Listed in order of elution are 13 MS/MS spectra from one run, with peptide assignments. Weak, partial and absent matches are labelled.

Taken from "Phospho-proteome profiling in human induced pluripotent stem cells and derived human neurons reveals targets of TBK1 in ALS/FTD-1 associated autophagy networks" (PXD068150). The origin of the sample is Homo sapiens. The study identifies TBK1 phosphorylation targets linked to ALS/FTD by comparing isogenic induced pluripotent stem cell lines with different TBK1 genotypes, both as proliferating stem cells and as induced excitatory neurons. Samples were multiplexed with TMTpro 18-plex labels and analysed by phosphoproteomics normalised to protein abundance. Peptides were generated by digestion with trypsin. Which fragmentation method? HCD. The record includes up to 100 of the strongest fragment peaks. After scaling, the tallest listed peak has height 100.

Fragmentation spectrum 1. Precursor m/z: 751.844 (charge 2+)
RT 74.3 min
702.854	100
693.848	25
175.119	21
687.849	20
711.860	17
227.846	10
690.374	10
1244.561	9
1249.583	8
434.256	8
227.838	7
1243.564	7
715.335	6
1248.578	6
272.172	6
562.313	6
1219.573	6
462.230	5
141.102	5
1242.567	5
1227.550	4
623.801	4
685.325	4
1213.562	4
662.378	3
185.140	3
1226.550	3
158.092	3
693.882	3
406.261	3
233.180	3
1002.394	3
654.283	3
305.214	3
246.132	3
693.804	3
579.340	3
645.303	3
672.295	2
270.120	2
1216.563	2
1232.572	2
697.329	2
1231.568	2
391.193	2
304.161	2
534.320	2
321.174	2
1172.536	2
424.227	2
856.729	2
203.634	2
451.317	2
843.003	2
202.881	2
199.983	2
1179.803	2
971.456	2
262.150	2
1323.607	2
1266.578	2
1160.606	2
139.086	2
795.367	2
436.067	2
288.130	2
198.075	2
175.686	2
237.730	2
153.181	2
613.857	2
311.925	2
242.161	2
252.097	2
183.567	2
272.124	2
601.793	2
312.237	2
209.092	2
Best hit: [TMTpro]-EQQPS[Phospho]SASER - low, 50%; alternatively [TMTpro]-EQQPSS[Phospho]ASER - low, 50%
Too few site-determining ions to place the modification firmly.
Peak assignments for the leading candidate: 158.092 [y1-NH3], 175.119 [y1], 304.161 [y2], 305.214 [intact tag], 391.193 [y3], 406.261 [a1], 434.256 [b1], 462.230 [y4], 534.320 [a2], 562.313 [b2], 662.378 [a3], 690.374 [b3], 702.854 [precursor-H3PO4²⁺], 715.335 [y7-H3PO4], 971.456 [y9-H3PO4]

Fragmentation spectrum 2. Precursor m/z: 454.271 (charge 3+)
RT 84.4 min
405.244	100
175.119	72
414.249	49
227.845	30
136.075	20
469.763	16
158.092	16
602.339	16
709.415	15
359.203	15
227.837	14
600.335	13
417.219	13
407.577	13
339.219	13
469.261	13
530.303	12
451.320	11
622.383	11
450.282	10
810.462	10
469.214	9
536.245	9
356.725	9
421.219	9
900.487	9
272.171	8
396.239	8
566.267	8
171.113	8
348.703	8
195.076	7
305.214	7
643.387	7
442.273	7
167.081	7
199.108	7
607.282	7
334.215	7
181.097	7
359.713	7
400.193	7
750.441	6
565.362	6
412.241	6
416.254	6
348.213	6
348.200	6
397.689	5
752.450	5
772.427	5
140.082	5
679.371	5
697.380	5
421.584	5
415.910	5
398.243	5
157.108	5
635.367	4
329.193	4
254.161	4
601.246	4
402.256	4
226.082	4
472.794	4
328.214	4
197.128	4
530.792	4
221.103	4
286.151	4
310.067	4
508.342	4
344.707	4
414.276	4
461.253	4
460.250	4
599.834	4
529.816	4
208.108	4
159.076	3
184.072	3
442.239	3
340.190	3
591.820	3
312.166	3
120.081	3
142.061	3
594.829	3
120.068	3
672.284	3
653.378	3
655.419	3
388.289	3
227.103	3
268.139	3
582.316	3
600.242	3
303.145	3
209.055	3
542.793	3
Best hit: [TMTpro]-RQELLNQR - high, 99%
Peak assignments: 157.108 [y1-H2O], 158.092 [y1-NH3], 175.119 [y1], 286.151 [y2-NH3], 305.214 [intact tag], 359.713 [b3²⁺], 400.193 [y3-NH3], 416.254 [b4²⁺], 417.219 [y3], 472.794 [b5²⁺], 529.816 [b6²⁺], 530.303 [y4], 643.387 [y5], 772.427 [y6], 900.487 [y7]

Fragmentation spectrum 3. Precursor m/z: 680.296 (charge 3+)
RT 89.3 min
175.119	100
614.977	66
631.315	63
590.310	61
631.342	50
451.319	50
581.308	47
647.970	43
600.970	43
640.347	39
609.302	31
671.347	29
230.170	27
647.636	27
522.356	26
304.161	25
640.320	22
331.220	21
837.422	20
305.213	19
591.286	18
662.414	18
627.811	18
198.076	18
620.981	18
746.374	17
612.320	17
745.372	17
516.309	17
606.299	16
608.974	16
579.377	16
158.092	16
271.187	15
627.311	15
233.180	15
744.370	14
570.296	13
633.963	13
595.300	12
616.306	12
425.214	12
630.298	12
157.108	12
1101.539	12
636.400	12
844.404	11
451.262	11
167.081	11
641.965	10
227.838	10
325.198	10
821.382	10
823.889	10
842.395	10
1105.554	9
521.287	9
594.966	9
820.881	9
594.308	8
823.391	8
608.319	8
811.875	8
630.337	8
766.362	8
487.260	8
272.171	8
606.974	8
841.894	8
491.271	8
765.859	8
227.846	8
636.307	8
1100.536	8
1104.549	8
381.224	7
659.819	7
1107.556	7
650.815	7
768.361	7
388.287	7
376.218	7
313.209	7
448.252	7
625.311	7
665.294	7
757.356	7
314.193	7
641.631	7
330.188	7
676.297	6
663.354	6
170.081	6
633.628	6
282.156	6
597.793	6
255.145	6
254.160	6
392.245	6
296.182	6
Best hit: [TMTpro]-SES[Phospho]PC[Carbamidomethyl]LRDS[Phospho]PDRR - high, 99%
Peak assignments: 157.108 [y1-H2O], 158.092 [y1-NH3], 175.119 [y1], 305.213 [intact tag], 313.209 [y2-H2O], 314.193 [y2-NH3], 331.220 [y2], 392.245 [b1], 521.287 [b2], 590.310 [b3-H3PO4], 612.320 [y5-H3PO4], 616.306 [b8-H3PO4²⁺], 627.311 [y10-H3PO4²⁺], 627.811 [y10-H3PO4²⁺ 13C], 647.636 [precursor-H3PO4³⁺], 647.970 [precursor-H3PO4³⁺ 13C], 665.294 [b8²⁺], 676.297 [y10²⁺]

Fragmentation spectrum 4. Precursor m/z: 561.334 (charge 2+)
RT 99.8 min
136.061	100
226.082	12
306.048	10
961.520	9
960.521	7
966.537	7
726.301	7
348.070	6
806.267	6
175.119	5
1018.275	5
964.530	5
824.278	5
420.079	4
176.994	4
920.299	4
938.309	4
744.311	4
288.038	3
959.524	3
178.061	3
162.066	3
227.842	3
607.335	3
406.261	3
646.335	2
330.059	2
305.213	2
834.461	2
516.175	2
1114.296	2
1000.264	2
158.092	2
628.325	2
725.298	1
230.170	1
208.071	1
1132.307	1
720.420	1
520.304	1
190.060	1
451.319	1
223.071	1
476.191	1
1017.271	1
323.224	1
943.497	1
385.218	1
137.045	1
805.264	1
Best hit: [TMTpro]-SQSLNIR - fairly high, 90%
Peak assignments: 158.092 [y1-NH3], 175.119 [y1], 305.213 [intact tag], 385.218 [y3-NH3], 520.304 [b2], 607.335 [b3], 720.420 [b4], 834.461 [b5]

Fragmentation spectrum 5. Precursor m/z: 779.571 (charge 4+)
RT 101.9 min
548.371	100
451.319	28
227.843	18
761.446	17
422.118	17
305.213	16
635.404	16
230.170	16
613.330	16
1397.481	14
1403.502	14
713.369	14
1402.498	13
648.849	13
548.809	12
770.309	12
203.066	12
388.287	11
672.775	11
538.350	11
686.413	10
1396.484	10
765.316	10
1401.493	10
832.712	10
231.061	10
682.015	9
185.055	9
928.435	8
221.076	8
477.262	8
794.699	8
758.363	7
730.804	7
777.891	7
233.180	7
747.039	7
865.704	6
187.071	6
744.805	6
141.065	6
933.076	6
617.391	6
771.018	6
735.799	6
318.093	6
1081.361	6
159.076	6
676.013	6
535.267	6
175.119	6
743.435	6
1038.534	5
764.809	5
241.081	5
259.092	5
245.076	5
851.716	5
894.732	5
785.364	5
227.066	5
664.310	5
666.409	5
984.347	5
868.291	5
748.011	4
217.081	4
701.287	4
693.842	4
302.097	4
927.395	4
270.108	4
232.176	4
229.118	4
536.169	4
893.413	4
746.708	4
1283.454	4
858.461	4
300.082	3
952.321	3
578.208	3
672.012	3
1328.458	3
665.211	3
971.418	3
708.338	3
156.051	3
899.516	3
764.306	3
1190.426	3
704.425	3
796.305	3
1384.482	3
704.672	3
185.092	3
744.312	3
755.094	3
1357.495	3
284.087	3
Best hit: [TMTpro]-DDEK[TMTpro]EAEEGEDDRDS[Phospho]ANGEDDS - fairly high, 85%; alternatively [TMTpro]-DDEK[TMTpro]EAEEGEDDRDSANGEDDS[Phospho] - very low, 5%
Too few site-determining ions to place the modification firmly.
Peak assignments for the leading candidate: 203.066 [y2-H2O], 221.076 [y2], 305.213 [intact tag], 318.093 [y3-H2O], 535.267 [b2], 548.809 [b4²⁺], 613.330 [b5²⁺], 648.849 [b6²⁺], 664.310 [b3], 713.369 [b7²⁺], 748.011 [b14³⁺], 777.891 [b8²⁺], 927.395 [b19³⁺], 928.435 [b11²⁺]

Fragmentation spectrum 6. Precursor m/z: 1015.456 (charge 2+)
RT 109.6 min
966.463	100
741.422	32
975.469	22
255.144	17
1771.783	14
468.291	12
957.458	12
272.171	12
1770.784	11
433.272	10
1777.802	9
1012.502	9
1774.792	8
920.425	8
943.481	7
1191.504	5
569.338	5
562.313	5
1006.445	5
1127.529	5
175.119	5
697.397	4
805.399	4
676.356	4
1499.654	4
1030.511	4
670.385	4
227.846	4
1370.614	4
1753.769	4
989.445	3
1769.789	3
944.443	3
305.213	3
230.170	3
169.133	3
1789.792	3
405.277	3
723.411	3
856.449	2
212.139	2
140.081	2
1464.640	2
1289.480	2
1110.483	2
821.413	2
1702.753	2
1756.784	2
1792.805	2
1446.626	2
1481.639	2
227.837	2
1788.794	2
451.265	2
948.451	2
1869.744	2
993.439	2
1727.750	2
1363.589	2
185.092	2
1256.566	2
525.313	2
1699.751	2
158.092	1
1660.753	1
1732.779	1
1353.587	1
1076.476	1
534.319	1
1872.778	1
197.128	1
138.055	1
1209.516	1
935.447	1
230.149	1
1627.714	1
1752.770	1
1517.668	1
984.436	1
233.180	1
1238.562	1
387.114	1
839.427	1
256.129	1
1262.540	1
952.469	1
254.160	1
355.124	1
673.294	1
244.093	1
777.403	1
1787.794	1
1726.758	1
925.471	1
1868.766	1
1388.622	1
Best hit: [TMTpro]-QENEDS[Phospho]SDATTPVPR - fairly high, 95%
Peak assignments: 158.092 [y1-NH3], 169.133 [internal-PV-CO], 175.119 [y1], 197.128 [internal-PV], 244.093 [internal-EN], 254.160 [y2-H2O], 255.144 [y2-NH3], 272.171 [y2], 305.213 [intact tag], 405.277 [a1], 433.272 [b1], 451.265 [y4-NH3], 468.291 [y4], 534.319 [a2], 562.313 [b2], 569.338 [y5], 670.385 [y6], 676.356 [b3], 723.411 [y7-H2O], 741.422 [y7], 777.403 [a4], 805.399 [b4], 839.427 [y8-NH3], 856.449 [y8], 920.425 [b5], 925.471 [y9-H2O], 943.481 [y9], 966.463 [precursor-H3PO4²⁺], 989.445 [b6-H3PO4], 1006.445 [precursor-H2O²⁺], 1012.502 [y10-H3PO4], 1076.476 [b7-H3PO4], 1110.483 [y10], 1127.529 [y11-H3PO4], 1191.504 [b8-H3PO4], 1256.566 [y12-H3PO4], 1262.540 [b9-H3PO4], 1289.480 [b8], 1363.589 [b10-H3PO4], 1370.614 [y13-H3PO4], 1464.640 [b11-H3PO4], 1499.654 [y14-H3PO4], 1660.753 [b13-H3PO4]

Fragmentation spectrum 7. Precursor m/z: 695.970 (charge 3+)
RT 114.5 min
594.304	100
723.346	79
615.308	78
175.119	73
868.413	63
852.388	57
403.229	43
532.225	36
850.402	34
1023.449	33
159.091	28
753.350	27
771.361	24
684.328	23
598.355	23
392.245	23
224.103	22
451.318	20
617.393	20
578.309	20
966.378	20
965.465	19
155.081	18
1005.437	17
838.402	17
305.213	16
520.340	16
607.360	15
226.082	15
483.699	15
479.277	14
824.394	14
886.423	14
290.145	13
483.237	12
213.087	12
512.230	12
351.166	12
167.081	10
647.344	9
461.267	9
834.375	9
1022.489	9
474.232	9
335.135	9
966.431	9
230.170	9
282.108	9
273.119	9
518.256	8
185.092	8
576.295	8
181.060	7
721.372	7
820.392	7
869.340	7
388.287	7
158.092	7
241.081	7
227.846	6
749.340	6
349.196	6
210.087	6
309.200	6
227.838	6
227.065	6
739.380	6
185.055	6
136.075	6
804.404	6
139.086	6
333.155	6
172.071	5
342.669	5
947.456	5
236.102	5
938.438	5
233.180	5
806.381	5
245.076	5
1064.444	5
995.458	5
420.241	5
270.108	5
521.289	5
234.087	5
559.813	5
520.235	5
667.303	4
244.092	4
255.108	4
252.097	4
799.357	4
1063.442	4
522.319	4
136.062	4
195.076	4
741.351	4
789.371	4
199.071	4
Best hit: [TMTpro]-SSDEENGPPSS[Phospho]PDLDR - high, 98%
Peak assignments: 155.081 [internal-GP], 158.092 [y1-NH3], 167.081 [internal-PS-H2O], 172.071 [internal-NG], 175.119 [y1], 185.092 [internal-PS], 213.087 [internal-PD], 226.082 [internal-EN-H2O], 227.065 [internal-DE-H2O], 244.092 [internal-EN], 245.076 [internal-DE], 273.119 [y2-NH3], 290.145 [y2], 305.213 [intact tag], 342.669 [y6-H3PO4²⁺], 392.245 [b1], 403.229 [y3], 461.267 [b2-H2O], 479.277 [b2], 483.237 [y9-H3PO4²⁺], 483.699 [y8²⁺], 518.256 [y4], 532.225 [y9²⁺], 576.295 [b3-H2O], 594.304 [b3], 615.308 [y5], 684.328 [y6-H3PO4], 723.346 [b4], 771.361 [y7-H3PO4], 824.394 [a5], 834.375 [b5-H2O], 852.388 [b5], 868.413 [y8-H3PO4], 869.340 [y7], 938.438 [a6], 965.465 [y9-H3PO4], 966.431 [b6], 995.458 [a7], 1005.437 [b7-H2O], 1022.489 [y10-H3PO4], 1023.449 [b7], 1063.442 [y9], 1064.444 [y9 13C]

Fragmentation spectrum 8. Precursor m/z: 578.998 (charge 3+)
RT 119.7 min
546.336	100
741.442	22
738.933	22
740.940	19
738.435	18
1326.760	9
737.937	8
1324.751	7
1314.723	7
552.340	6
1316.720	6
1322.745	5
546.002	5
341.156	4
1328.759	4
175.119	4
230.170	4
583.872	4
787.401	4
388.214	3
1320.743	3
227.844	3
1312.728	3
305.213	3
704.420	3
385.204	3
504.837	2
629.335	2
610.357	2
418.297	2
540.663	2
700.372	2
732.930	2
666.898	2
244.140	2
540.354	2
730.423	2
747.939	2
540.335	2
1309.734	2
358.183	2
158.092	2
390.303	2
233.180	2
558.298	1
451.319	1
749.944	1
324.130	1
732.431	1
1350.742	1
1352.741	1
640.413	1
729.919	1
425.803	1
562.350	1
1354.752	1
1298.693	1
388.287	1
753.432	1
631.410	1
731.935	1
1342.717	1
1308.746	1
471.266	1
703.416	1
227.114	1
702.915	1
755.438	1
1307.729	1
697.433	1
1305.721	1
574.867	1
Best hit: [TMTpro]-LK[TMTpro]SAASLNS[Phospho]R - high, 99%
Peak assignments: 158.092 [y1-NH3], 175.119 [y1], 244.140 [y2-H3PO4], 305.213 [intact tag], 358.183 [y3-H3PO4], 390.303 [a1], 418.297 [b1], 425.803 [b2²⁺], 471.266 [y4-H3PO4], 504.837 [b4²⁺], 540.354 [b5²⁺], 546.336 [precursor-H3PO4³⁺], 558.298 [y5-H3PO4], 574.867 [b6-H2O²⁺], 583.872 [b6²⁺], 610.357 [y9-H3PO4²⁺], 629.335 [y6-H3PO4], 631.410 [b7-H2O²⁺], 640.413 [b7²⁺], 697.433 [b8²⁺], 700.372 [y7-H3PO4], 787.401 [y8-H3PO4]

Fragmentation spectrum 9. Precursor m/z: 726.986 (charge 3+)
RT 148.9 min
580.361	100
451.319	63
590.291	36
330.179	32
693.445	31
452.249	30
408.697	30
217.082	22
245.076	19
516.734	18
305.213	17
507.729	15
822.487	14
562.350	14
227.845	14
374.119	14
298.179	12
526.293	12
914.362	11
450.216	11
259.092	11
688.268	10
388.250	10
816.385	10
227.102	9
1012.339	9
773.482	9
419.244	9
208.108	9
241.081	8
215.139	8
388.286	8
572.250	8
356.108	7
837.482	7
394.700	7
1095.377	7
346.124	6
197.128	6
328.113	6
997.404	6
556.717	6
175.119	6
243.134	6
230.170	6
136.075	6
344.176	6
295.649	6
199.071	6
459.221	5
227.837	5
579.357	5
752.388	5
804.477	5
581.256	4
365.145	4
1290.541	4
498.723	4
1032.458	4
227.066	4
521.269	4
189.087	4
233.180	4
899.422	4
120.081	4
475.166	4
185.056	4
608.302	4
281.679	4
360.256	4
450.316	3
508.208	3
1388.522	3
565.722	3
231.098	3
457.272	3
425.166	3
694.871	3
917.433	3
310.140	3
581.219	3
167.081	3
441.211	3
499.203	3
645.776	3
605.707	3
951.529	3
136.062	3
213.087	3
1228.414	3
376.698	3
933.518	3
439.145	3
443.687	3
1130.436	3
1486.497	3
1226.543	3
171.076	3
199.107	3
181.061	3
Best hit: [TMTpro]-M[Oxidation]S[Phospho]S[Phospho]PETDEEIEK[TMTpro] - high, 99%
Peak assignments: 281.679 [y2-H2O²⁺], 305.213 [intact tag], 328.113 [internal-ETD-H2O], 346.124 [internal-ETD], 356.108 [internal-DEE-H2O], 374.119 [internal-DEE], 451.319 [y1], 452.249 [b1], 475.166 [internal-ETDE], 521.269 [b2-H3PO4], 562.350 [y2-H2O], 580.361 [y2], 688.268 [b3-H3PO4], 693.445 [y3], 804.477 [y4-H2O], 822.487 [y4], 914.362 [b5-H3PO4], 933.518 [y5-H2O], 951.529 [y5], 1012.339 [b5], 1095.377 [b6-H2O], 1130.436 [b7-H3PO4], 1228.414 [b7], 1388.522 [b9-H3PO4], 1486.497 [b9]

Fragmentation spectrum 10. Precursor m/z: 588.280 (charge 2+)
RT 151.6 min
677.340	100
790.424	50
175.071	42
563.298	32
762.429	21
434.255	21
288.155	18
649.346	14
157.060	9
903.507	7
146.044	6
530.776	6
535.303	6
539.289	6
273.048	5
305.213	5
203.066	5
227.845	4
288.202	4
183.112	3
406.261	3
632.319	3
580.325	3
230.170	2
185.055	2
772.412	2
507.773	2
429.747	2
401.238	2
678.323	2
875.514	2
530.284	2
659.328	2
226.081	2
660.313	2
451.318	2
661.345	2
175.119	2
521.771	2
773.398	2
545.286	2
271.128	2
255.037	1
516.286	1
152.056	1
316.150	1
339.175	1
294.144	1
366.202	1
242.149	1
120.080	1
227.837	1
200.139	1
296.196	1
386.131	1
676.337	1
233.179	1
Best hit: [TMTpro]-EENLIS[Phospho]S - very low, 30%; alternatively [TMTpro]-EENLLS[Phospho]S - very low, 30%; alternatively [TMTpro]-EENILS[Phospho]S - very low, 30%
Mass alone cannot separate the I and L versions.
Peak assignments for the leading candidate: 175.071 [y2-H3PO4], 255.037 [y2-H2O], 273.048 [y2], 288.155 [y3-H3PO4], 305.213 [intact tag], 386.131 [y3], 401.238 [y4-H3PO4], 406.261 [a1], 434.255 [b1], 535.303 [a2], 539.289 [precursor-H3PO4²⁺], 545.286 [b2-H2O], 563.298 [b2], 649.346 [a3], 659.328 [b3-H2O], 660.313 [b3-NH3], 677.340 [b3], 762.429 [a4], 772.412 [b4-H2O], 773.398 [b4-NH3], 790.424 [b4], 875.514 [a5], 903.507 [b5]

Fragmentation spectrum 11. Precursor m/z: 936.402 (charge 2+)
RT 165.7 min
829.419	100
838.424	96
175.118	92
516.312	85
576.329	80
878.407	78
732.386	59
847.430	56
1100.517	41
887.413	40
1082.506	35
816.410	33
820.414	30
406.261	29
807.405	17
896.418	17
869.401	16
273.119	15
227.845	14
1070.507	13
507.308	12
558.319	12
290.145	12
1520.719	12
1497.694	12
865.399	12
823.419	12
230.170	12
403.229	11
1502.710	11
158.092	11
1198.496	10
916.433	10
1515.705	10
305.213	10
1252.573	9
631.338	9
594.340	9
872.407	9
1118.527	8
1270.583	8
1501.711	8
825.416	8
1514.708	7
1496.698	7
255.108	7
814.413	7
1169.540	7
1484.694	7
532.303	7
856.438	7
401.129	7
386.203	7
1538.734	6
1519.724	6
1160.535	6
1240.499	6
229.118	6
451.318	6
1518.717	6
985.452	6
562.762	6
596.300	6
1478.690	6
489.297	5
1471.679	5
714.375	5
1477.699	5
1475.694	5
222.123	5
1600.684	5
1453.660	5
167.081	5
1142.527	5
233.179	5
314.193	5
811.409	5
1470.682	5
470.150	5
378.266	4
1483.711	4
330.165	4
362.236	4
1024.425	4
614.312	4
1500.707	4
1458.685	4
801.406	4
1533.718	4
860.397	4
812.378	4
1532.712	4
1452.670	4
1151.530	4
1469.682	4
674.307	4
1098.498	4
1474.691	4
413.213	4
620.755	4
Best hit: [TMTpro]-TTS[Phospho]PSS[Phospho]DTDLLDR - medium, 70%; alternatively [TMTpro]-TTS[Phospho]PS[Phospho]SDTDLLDR - very low, 25%
Too few site-determining ions to place the modification firmly.
Peak assignments for the leading candidate: 158.092 [y1-NH3], 175.118 [y1], 229.118 [internal-DL], 273.119 [y2-NH3], 290.145 [y2], 305.213 [intact tag], 330.165 [internal-TDL], 378.266 [a1], 386.203 [y3-NH3], 403.229 [y3], 406.261 [b1], 489.297 [b2-H2O], 507.308 [b2], 516.312 [y4], 576.329 [b3-H3PO4], 614.312 [y5-NH3], 631.338 [y5], 674.307 [b3], 714.375 [y6-H2O], 732.386 [y6], 887.413 [precursor-H3PO4²⁺], 916.433 [y8-H3PO4], 1100.517 [y10-H3PO4], 1198.496 [y10]

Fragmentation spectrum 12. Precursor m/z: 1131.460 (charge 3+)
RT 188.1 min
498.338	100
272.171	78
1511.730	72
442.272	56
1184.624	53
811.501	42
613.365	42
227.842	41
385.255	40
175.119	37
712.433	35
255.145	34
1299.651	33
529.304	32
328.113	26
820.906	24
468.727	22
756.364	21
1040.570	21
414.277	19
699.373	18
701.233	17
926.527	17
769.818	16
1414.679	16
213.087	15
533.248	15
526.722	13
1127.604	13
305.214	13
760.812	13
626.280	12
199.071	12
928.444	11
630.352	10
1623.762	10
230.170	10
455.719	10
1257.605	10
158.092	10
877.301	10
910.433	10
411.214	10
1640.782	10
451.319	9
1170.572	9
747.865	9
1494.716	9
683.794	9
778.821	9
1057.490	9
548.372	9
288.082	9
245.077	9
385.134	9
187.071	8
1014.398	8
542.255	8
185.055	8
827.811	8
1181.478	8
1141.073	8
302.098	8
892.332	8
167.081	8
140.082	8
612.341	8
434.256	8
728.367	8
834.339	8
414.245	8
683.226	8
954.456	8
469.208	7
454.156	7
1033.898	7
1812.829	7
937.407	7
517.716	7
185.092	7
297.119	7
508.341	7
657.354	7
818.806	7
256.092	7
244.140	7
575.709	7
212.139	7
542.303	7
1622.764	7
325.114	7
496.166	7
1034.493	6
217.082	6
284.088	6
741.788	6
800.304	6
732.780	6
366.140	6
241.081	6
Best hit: [TMTpro]-HSTS[Phospho]GT[Phospho]DEGEDGDEPDDGSNDVVDLLPR - fairly high, 90%; alternatively [TMTpro]-HST[Phospho]SGT[Phospho]DEGEDGDEPDDGSNDVVDLLPR - very low, 5%
Too few site-determining ions to place the modification firmly.
Peak assignments for the leading candidate: 158.092 [y1-NH3], 175.119 [y1], 185.092 [internal-PD-CO], 187.071 [internal-EG], 213.087 [internal-PD], 217.082 [internal-DE-CO], 245.077 [internal-DE], 255.145 [y2-NH3], 272.171 [y2], 284.088 [internal-DEG-H2O], 288.082 [internal-DGD], 302.098 [internal-DEG], 305.214 [intact tag], 328.113 [internal-PDD], 385.134 [internal-PDDG], 385.255 [y3], 414.277 [a1], 442.272 [b1], 469.208 [b6-H3PO4²⁺], 498.338 [y4], 526.722 [b7-H3PO4²⁺], 529.304 [b2], 575.709 [b7²⁺], 612.341 [b3-H2O], 613.365 [y5], 630.352 [b3], 699.373 [b4-H3PO4], 712.433 [y6], 741.788 [b11-H3PO4²⁺], 756.364 [y14²⁺], 811.501 [y7], 827.811 [b13-H3PO4²⁺], 892.332 [b14-H3PO4²⁺], 926.527 [y8], 937.407 [b6-H3PO4], 1040.570 [y9], 1127.604 [y10], 1181.478 [b8-H3PO4], 1184.624 [y11], 1299.651 [y12], 1414.679 [y13], 1494.716 [y14-NH3], 1511.730 [y14], 1622.764 [y15-H2O], 1623.762 [y15-H2O 13C], 1640.782 [y15], 1812.829 [y17]

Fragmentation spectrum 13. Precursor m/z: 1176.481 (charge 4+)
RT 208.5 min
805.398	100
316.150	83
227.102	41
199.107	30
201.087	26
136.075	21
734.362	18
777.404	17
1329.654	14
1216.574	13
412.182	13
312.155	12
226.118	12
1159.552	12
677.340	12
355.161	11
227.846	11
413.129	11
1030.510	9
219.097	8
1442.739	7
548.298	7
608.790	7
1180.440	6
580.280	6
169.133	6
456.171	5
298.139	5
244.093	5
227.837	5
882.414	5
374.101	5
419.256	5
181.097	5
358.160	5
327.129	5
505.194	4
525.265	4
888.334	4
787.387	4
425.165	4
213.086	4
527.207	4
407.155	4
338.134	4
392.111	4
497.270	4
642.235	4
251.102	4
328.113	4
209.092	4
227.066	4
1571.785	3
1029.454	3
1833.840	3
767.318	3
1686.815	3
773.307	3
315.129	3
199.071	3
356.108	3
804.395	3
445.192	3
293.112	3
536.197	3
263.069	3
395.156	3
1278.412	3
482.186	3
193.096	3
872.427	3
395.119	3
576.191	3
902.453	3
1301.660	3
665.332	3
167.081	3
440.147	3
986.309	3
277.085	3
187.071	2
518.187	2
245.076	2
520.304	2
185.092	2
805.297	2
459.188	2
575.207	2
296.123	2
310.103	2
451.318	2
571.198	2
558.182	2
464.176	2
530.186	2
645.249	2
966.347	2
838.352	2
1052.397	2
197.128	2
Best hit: [TMTpro]-NEEGAPQEGILEDM[Oxidation]PVDPDNEAYEM[Oxidation]PS[Phospho]EEGYQDYEPEA - low, 55%; alternatively [TMTpro]-NEEGAPQEGILEDM[Oxidation]PVDPDNEAYEM[Oxidation]PSEEGYQDY[Phospho]EPEA - very low, 10%; alternatively [TMTpro]-NEEGAPQEGILEDM[Oxidation]PVDPDNEAYEM[Oxidation]PSEEGY[Phospho]QDYEPEA - very low, 10%; alternatively [TMTpro]-NEEGAPQEGILEDM[Oxidation]PVDPDNEAY[Phospho]EM[Oxidation]PSEEGYQDYEPEA - very low, 10%
Too few site-determining ions to place the modification firmly.
Peak assignments for the leading candidate: 136.075 [imm. Y], 169.133 [internal-PV-CO], 185.092 [internal-DP-CO], 187.071 [internal-EG], 197.128 [internal-PV], 199.107 [internal-EP-CO], 201.087 [y2-H2O], 209.092 [internal-EP-H2O], 213.086 [internal-DP], 219.097 [y2], 226.118 [internal-PQ], 227.066 [internal-ED-H2O], 227.102 [internal-EP], 244.093 [internal-NE], 245.076 [internal-ED], 263.069 [internal-DM[Oxidation]], 277.085 [internal-EM[Oxidation]], 293.112 [internal-YE], 298.139 [y3-H2O], 312.155 [internal-PVD], 315.129 [internal-QEG], 316.150 [y3], 327.129 [internal-PDN], 328.113 [internal-DPD], 355.161 [internal-PQE], 358.160 [internal-LED], 374.101 [internal-EDM[Oxidation]-H2O], 392.111 [internal-EDM[Oxidation]], 407.155 [internal-YQD], 412.182 [internal-PQEG], 419.256 [b1], 440.147 [internal-YEM[Oxidation]], 445.192 [y4], 456.171 [internal-PDNE], 459.188 [internal-DM[Oxidation]PV], 464.176 [internal-GYQD], 505.194 [internal-LEDM[Oxidation]], 520.304 [a2], 525.265 [internal-PQEGI], 527.207 [internal-PDNEA], 536.197 [internal-QDYE], 548.298 [b2], 677.340 [b3], 734.362 [b4], 777.404 [a5], 787.387 [b5-H2O], 805.398 [b5], 902.453 [b6], 1030.510 [b7], 1159.552 [b8], 1216.574 [b9], 1301.660 [a10], 1329.654 [b10], 1442.739 [b11], 1571.785 [b12], 1686.815 [b13], 1833.840 [b14]